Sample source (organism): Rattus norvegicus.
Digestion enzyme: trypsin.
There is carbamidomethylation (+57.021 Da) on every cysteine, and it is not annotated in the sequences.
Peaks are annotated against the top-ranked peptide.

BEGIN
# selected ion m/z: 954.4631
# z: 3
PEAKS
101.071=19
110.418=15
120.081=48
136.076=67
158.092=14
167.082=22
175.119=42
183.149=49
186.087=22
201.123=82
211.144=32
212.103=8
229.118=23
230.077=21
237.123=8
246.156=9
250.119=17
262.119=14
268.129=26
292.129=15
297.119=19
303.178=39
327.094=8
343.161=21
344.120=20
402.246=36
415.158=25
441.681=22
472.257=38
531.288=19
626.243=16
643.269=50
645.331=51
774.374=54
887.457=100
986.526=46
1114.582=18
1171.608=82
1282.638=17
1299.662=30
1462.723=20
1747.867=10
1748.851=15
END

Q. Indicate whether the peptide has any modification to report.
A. No, none.

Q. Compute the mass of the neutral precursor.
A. It is 2860.367 Da, since (m/z − 1.00728) × 3 gives that value.

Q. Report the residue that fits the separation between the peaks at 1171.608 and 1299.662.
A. The spacing of 128.054 matches glutamine (Q), whose residue mass is 128.059.

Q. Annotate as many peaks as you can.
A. 887.46 y8; 1171.61 y11; 201.12 a2; 136.08 Imm-Y; 774.37 y7; 645.33 y6; 643.27 b6; 183.15 int PI-CO; 120.08 Imm-F; 986.53 y9; 175.12 y1; 303.18 y3; 472.26 int PIFN; 402.25 y4; 211.14 int PI; 1299.66 y12; 415.16 int NDNA; 229.12 b2; 186.09 int NA; 343.16 b3; 230.08 int ND; 1462.72 y13; 344.12 int NDN; 101.07 Imm-Q; 531.29 y5; 1114.58 y10; 1282.64 y12-NH3; 626.24 b6-NH3; 292.13 int YQ; 262.12 int FN; 158.09 y1-NH3; 1747.87 y16; 246.16 y2; 212.10 int NP

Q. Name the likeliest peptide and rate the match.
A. DINDNAPIFNPSTYQGQVLENEVGAR
Match confidence: secure

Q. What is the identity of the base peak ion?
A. m/z 887.457, ion y8, the last 8 residues (LENEVGAR), charge 1+.